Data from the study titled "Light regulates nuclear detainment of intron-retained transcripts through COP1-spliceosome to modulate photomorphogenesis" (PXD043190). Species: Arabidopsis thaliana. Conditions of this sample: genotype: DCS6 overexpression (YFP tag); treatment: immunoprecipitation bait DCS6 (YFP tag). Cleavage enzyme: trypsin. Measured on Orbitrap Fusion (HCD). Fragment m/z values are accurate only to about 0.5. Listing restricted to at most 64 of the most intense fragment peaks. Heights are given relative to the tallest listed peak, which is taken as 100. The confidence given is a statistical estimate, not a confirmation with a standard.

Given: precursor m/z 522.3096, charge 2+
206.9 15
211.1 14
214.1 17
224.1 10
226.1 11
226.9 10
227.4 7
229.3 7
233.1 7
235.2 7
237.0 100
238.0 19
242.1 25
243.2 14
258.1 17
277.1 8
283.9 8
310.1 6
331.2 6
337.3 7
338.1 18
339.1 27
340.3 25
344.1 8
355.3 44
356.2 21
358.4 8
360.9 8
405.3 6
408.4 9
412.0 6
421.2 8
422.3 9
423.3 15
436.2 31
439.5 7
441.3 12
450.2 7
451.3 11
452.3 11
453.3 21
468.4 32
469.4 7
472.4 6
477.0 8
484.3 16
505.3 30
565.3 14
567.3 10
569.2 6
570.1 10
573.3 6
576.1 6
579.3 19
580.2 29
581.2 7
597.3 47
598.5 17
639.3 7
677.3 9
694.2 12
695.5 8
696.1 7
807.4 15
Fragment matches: y2 +FA at 237.0, b2 +QI at 242.1, b3 +L at 355.3, b4 +I at 468.4, b5 +E at 597.3, b7 +PI at 807.4, b2-H2O at 224.1, b3-H2O at 337.3, b3-NH3 at 338.1, b4-H2O at 450.2, b4-NH3 at 451.3, b5-H2O at 579.3, b6-NH3 at 677.3, a2 at 214.1, b4 isotope at 469.4
Peptide call: QILIEPIFA (confidence 0.98)
Elemental formula: C51H82N10O13
Precursor mass error: -1.6 ppm
Explained intensity: 39%
Bonds covered: 5 of 8
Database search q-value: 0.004
Residues whose order the peaks leave open: Q1-I2, P6-I7, F8-A9